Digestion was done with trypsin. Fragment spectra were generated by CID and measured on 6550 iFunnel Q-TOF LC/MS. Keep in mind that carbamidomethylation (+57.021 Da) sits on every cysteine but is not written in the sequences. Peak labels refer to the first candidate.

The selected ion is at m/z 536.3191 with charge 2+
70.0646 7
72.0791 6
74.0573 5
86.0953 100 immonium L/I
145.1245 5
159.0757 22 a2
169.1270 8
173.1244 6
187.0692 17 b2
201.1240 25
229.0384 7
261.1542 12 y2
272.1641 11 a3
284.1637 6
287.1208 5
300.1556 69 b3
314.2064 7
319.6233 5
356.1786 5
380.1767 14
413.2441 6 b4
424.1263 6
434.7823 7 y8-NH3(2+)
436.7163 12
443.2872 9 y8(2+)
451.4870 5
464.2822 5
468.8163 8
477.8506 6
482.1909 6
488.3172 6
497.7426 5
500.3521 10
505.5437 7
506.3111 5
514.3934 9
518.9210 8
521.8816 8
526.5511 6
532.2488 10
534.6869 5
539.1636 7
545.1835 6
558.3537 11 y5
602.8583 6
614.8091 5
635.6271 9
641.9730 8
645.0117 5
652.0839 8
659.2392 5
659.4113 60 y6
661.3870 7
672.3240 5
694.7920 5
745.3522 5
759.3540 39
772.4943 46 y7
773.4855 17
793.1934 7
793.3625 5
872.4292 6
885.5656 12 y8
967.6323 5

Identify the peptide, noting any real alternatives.
DALITALLNK
Match confidence: 85%
Close rivals: another sequence or form (15%)

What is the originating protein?
Trihelix transcription factor GT-3b (L484_016407, W9RYU5, Morus notabilis), residues 275 to 284.

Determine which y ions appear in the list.
y2, y5, y6, y7 and y8.

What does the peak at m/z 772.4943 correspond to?
mz=772.4943; ion=y7; description=the last 7 residues (ITALLNK), charge 1+